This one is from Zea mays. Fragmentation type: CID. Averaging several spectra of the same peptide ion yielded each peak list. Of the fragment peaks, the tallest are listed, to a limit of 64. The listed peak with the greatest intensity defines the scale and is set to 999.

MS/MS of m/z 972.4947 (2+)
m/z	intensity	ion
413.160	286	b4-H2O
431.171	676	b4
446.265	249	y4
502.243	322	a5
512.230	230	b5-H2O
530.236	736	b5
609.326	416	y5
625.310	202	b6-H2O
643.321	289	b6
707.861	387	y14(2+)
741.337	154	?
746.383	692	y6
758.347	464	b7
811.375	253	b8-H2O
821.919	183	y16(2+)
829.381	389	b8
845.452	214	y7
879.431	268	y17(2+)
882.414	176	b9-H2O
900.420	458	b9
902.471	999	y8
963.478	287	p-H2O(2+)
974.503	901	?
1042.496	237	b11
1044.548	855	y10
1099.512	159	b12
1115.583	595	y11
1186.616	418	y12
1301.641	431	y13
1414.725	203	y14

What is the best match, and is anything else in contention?
- SVDEVLDAAAAGVHYSALR, 0.99

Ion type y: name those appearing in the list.
y4, y5, y6, y7, y8, y10, y11, y12, y13, y14, y16 and y17.